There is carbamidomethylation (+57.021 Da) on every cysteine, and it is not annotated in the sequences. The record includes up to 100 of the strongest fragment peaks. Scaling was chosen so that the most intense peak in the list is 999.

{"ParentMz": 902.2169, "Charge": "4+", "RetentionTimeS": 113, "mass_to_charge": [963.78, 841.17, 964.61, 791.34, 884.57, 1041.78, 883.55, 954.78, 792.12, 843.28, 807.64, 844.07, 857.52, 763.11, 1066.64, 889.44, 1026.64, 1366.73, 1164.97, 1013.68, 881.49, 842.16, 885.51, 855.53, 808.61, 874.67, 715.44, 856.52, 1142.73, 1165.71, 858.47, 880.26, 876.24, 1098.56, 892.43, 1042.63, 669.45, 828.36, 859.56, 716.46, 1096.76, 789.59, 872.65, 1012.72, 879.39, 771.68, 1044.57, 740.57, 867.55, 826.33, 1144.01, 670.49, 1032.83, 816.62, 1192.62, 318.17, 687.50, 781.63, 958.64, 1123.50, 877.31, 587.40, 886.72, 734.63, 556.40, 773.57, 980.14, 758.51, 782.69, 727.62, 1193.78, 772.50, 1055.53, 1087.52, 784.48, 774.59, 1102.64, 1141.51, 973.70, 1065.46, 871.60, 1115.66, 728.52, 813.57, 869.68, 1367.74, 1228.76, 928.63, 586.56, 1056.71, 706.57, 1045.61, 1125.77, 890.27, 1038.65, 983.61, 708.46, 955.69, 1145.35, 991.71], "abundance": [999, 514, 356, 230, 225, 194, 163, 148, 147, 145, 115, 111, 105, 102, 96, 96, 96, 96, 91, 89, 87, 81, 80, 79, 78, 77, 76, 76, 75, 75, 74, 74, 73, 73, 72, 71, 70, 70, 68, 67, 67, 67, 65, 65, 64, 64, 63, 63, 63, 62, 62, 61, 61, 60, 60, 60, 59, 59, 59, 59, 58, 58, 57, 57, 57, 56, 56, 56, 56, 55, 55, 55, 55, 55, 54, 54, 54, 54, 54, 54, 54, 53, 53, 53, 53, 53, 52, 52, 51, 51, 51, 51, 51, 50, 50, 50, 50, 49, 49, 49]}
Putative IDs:
1. IIDTLIDAGADALELGVPFSDPLADGPTIQNANLR | 90%
Calculated monoisotopic mass: 3604.8625 Da
Precursor mass error: -6.6 ppm
Share of listed intensity explained: 35%
Cleavages seen: 14 of 34
Neutral mass: 3604.838 Da
Marked peaks: b5 (556.40); y5 (587.40); b6 (669.45); y6 (715.44); b15^2 (763.11); b7 (784.48); b16^2 (791.34); y7 (828.36); b17^2 (841.17); b8 (855.53); a9 (884.57); b18^2 (889.44); y18^2 (963.78); b10 (983.61); y9 (1026.64); y20^2 (1041.78); y10-17 (1066.64); b11 (1098.56)

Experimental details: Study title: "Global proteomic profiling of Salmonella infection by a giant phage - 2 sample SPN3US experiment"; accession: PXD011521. The peptides come from proteins digested with trypsin. These spectra were measured on LTQ Orbitrap Velos. Low-resolution MS/MS; allow 0.5 m/z on fragment masses.